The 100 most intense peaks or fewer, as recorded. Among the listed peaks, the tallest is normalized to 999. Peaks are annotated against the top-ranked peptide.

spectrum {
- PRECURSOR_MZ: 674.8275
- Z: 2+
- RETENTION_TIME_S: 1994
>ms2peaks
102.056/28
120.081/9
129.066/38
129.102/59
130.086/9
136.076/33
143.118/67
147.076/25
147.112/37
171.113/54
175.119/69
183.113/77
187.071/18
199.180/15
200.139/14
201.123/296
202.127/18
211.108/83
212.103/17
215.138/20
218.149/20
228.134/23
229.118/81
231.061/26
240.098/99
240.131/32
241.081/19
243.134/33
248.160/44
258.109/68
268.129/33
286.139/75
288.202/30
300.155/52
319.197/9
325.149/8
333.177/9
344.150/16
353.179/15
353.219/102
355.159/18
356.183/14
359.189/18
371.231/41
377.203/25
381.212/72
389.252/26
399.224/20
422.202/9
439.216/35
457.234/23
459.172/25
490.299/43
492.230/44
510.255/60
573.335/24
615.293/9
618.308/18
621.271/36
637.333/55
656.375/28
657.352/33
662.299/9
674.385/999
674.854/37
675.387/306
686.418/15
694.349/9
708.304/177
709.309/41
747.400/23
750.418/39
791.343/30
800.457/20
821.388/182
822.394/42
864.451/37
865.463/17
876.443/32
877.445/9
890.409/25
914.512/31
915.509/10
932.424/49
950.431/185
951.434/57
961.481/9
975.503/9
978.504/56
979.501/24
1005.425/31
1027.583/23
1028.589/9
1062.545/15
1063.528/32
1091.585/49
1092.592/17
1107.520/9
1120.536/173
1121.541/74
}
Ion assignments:
102.056  a1
129.102  y1-H2O
130.086  y1-NH3
143.118  int(GL-CO)
147.112  y1
171.113  int(GL)
201.123  a2
202.127  a2 isotope
211.108  b2-H2O
215.138  int(LE-CO)
229.118  b2
243.134  int(LE)
248.160  y2
268.129  b3-H2O
286.139  b3
300.155  int(GLE)
359.189  y3-H2O
371.231  a4
377.203  y3
381.212  b4-H2O
399.224  b4
492.230  y4
510.255  b5-H2O
621.271  y5
708.304  y6
709.309  y6 isotope
821.388  y7
822.394  y7 isotope
932.424  y8-H2O
950.431  y8
951.434  y8 isotope
1120.536  y10
1121.541  y10 isotope
First choice: EVGLELSEDETK
Match confidence: very strong
Modified residues: none; Theoretical neutral mass: 1347.6406 Da; Error: -0.1 ppm; Intensity explained: 43%; Observed mass: 1347.640 Da; Order taken from the database: E1-V2

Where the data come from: organism=Psylliodes chrysocephalus. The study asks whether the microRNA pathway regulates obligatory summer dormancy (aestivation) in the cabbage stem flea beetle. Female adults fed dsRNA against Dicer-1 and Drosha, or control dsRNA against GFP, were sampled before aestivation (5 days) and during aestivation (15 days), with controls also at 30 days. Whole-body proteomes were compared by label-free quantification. Proteins were proteolysed with trypsin. Instrument: Q Exactive; fragmentation: HCD.